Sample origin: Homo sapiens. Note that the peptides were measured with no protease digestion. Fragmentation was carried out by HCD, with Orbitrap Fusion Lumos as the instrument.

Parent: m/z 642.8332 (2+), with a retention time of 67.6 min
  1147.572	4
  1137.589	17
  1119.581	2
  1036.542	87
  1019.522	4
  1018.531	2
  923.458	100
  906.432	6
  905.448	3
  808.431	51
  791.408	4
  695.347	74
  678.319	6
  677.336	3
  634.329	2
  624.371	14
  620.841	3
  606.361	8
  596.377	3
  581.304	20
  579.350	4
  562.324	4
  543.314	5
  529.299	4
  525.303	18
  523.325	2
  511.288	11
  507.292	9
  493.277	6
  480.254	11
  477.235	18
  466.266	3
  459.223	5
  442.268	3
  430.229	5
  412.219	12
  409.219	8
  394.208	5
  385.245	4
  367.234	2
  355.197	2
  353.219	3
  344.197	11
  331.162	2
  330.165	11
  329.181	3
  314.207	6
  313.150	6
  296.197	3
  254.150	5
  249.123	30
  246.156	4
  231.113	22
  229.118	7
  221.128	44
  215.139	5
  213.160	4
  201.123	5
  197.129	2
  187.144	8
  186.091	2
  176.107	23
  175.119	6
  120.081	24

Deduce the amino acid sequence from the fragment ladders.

A neutral mass of 1283.652 Da follows from the precursor at m/z 642.8332 with charge 2+.

We read the y series from the C-terminus, starting from water plus a proton (19.018):
y1 175.119: +156.101 = R
y2 246.156: +71.037 = A
y3 409.219: +163.063 = Y
y4 480.254: +71.035 = A
y5 581.304: +101.050 = T
y6 695.347: +114.043 = N
y7 808.431: +113.084 = L/I
y8 923.458: +115.027 = D
y9 1036.542: +113.084 = L/I
y10 1137.589: +101.047 = T
Whole peptide (MH+) minus the last y ion: 147.07 = F

b series, reading in from the N-terminus, initial value a proton (1.007):
b2 249.123: +248.116 = a mass that would fit F + T
b4 477.235: +228.112 = a mass that would fit D + L/I, or E + V, or M + P

Match: FTLDINTAYAR, calculated mass 1283.651 Da. The steps do not tell L from I, so the letters chosen there are not shown by the ladders.

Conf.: 0.99
Identified fragments: 120.081: imm F; 175.119: y1+; 187.144: int(TL-CO); 197.129: int(TL-H2O); 201.123: int(LD-CO); 215.139: int(TL); 221.128: a2+; 229.118: int(LD); 231.113: b2-H2O+; 246.156: y2+; 249.123: b2+; 329.181: int(INT); 330.165: int(TLD); 344.197: b3-H2O+; 409.219: y3+; 459.223: b4-H2O+; 477.235: b4+; 480.254: y4+; 581.304: y5+; 677.336: y6-H2O+; 678.319: y6-NH3+; 695.347: y6+; 791.408: y7-NH3+; 808.431: y7+; 905.448: y8-H2O+; 906.432: y8-NH3+; 923.458: y8+; 1018.531: y9-H2O+; 1019.522: y9-NH3+; 1036.542: y9+; 1119.581: y10-H2O+; 1137.589: y10+